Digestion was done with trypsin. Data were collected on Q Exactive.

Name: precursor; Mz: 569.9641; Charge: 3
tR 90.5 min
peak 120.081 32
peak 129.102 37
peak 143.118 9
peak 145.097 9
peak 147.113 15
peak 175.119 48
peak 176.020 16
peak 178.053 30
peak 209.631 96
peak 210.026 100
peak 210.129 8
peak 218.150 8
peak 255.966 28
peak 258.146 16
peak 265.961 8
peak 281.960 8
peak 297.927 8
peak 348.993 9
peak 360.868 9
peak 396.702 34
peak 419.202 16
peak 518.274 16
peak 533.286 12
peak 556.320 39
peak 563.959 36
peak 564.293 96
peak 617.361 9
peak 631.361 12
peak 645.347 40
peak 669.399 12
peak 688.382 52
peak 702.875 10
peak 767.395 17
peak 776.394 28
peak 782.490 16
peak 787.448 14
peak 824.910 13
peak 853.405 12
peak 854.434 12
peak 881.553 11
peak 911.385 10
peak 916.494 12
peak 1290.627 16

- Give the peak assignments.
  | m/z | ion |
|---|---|
| 175.12 | y1 |
| 209.63 | y3^2 |
| 533.29 | y4 |
| 396.70 | y7^2 |
| 645.35 | y12^2 |
| 776.39 | y14^2 |
| 419.20 | b3 |
| 518.27 | b4 |
| 631.36 | b5 |
| 688.38 | b6 |
| 787.45 | b7 |
| 916.49 | b8 |
| 1290.63 | b12 |
| 767.40 | b14^2 |
| 563.96 | parent-18^3 |
| 564.29 | parent-17^3 |
| 120.08 | immonium F |

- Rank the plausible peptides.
    RFDVIGVESTADSRR | 99%

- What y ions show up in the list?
  y1, y3, y4, y7, y12 and y14.

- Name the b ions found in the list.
  b3, b4, b5, b6, b7, b8, b12 and b14.

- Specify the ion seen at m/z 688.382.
  At m/z 688.382 the ion is b6, which denotes the first 6 residues (RFDVIG), charge 1+.

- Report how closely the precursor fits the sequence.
  m/z (calc) = 569.9639; error = +0.3 ppm.